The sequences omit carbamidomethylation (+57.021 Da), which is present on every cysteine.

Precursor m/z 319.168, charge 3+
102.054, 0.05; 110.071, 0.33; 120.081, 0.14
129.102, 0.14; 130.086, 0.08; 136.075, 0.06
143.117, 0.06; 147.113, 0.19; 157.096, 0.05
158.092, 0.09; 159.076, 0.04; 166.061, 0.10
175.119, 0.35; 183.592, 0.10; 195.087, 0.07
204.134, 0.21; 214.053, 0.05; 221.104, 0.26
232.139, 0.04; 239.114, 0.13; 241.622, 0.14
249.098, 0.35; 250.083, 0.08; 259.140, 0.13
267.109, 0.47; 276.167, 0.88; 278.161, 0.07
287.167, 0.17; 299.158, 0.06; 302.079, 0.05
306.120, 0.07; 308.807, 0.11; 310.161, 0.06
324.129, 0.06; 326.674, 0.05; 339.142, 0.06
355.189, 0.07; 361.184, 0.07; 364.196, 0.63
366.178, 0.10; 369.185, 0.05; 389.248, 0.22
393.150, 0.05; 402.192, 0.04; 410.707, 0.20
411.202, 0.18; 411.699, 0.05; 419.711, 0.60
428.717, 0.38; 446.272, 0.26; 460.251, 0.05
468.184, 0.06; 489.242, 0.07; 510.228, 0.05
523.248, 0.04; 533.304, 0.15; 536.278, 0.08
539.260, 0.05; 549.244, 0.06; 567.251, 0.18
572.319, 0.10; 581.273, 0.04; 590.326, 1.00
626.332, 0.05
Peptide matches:
1) VEHGSGLTR (99%)
Elemental formula: C39H66N14O14 | Calculated monoisotopic mass: 954.4883 Da | Bond coverage: 8 of 8 | From protein: RalA-binding protein 1 (RALBP1, Q15311) | Neutral mass: 954.482 Da
Explained peaks:
  175.119 y1
  276.167 y2
  389.248 y3
  446.272 y4
  533.304 y5
  590.326 y6
  364.196 y7++
  428.717 y8++
  366.178 b3
  183.592 b3++
  510.228 b5
  567.251 b6
  158.092 y1-NH3
  259.140 y2-NH3
  572.319 y6-H2O
  355.189 y7-H2O++
  419.711 y8-H2O++
  549.244 b6-H2O
  539.260 a6
  195.087 internal-HG
  239.114 internal-EH-CO
  249.098 internal-EH-H2O
  267.109 internal-EH
  306.120 internal-EHG-H2O
  324.129 internal-EHG
  339.142 internal-HGSG
  102.054 Imm-E
  110.071 Imm-H

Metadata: Source organism: Homo sapiens. The digest was prepared with trypsin. Note that fragmentation was by HCD.